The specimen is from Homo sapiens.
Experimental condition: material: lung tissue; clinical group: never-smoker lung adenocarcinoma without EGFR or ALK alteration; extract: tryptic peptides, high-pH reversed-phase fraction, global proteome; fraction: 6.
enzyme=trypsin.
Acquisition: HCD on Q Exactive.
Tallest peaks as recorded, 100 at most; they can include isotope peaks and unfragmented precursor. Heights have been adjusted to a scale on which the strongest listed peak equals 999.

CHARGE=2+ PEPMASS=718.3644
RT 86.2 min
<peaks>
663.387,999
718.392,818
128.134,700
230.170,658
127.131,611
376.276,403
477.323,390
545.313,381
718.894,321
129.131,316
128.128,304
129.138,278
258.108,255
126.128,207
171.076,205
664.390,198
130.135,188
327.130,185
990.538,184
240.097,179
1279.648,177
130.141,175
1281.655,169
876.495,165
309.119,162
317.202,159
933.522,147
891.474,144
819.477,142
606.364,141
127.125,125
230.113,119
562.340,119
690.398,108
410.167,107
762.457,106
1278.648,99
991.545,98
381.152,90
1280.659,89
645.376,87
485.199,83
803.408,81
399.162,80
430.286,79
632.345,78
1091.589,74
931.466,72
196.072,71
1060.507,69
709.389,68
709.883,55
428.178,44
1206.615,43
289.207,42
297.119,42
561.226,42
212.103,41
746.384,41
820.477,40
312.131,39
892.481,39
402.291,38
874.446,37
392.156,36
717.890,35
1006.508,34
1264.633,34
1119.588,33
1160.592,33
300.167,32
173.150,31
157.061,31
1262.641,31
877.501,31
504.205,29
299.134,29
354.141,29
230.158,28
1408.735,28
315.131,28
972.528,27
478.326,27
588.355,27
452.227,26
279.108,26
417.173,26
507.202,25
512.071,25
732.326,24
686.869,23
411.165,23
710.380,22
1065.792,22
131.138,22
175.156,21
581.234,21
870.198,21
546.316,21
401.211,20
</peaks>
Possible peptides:
- (ac)-AGSSTGGGGVGETK(tmt) (confidence 99%)
Modified residues: acetylation on the N-terminus and a TMT 6/10/11-plex tag on K14; Molecular formula: C55[13C]4H99N16[15N]O24; Precursor error: -0.8 ppm; Bonds covered: 12 of 13; From protein: Segment polarity protein dishevelled homolog DVL-2 (DVL2, O14641); Protein positions: 2-15; Precursor neutral mass: 1434.714 Da
Ions assigned: reporter at 126.128 | reporter at 127.125 | reporter at 127.131 | reporter at 128.128 | reporter at 128.134 | reporter at 129.131 | reporter at 129.138 | reporter at 130.135 | reporter at 130.141 | reporter at 131.138 | b2 at 171.076 | a3 at 230.113 | cleaved tag at 230.170 | b3-H2O at 240.097 | b3 at 258.108 | b4-H2O at 327.130 | y1 at 376.276 | b5-H2O at 428.178 | y2 at 477.323 | y2 M+1 at 478.326 | b6-H2O at 485.199 | y3-H2O at 588.355 | y3 at 606.364 | y4-H2O at 645.376 | y4 at 663.387 | y4 M+1 at 664.390 | y5 at 762.457 | y6 at 819.477 | y6 M+1 at 820.477 | y7 at 876.495 | y7 M+1 at 877.501 | y8 at 933.522 | y9-H2O at 972.528 | y9 at 990.538 | y9 M+1 at 991.545 | y10 at 1091.589
Another precursor seems to contribute: (tmt)-SLDSNGAGEK(tmt)/2 at m/z 718.39, with b2 at 430.286 | b3 at 545.313 | y3 at 562.340 | b4 at 632.345 | y5 at 690.398 | b5 at 746.384 | b6 at 803.408 | b7 at 874.446 | y7 at 891.474 | b8 at 931.466 | b9 at 1060.507 | y9 at 1119.588